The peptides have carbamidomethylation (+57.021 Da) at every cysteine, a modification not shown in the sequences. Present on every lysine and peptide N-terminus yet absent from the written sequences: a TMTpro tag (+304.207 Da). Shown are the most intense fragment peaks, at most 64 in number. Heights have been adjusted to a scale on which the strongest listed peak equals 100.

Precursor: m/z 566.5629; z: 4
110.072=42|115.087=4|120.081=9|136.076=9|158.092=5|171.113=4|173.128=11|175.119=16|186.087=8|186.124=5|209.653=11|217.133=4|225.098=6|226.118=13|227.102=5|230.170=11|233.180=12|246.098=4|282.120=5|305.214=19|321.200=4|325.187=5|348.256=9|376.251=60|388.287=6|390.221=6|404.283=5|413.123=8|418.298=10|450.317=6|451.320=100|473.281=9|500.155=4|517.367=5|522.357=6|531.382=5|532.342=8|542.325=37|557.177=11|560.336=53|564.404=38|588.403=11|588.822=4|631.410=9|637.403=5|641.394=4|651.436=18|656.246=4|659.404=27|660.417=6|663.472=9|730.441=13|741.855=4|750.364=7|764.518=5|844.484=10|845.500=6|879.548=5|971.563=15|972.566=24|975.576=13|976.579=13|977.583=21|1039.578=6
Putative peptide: APSVANVGSHCDLSLK, high
PTMs: only the fixed ones; Theoretical neutral mass: 2262.2287 Da; Error: -2.8 ppm; Backbone bonds with an ion: 12 of 15; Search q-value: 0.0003; Protein: Filamin-A (FLNA, P21333); Organism: Homo sapiens; Order not fixed by the main ion series: P2-S3, V7-S9
Matched peaks: y1 (451.320), b1 (376.251), b3 (560.336), imm. H (110.072), y2 (564.404), b3-H2O (542.325), b4 (659.404), intact tag (305.214), y3 (651.436), b5 (730.441), b6 (844.484), a1 (348.256), a4 (631.410), internal-AN (186.087), a3 (532.342), internal-HCD (413.123), b12^2+ (750.364), y6 (1039.578), internal-SH (225.098), y5 (879.548), internal-AN-CO (158.092), y4 (764.518), internal-GSH (282.120), internal-SHCD (500.155), b12-NH3^2+ (741.855), internal-VA (171.113), b4-H2O (641.394), y7^2+ (588.822)

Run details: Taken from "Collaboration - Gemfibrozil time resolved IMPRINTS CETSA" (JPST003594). Species sampled: Homo sapiens. Proteolysis was carried out with trypsin. Spectra from Q Exactive, fragmentation method HCD.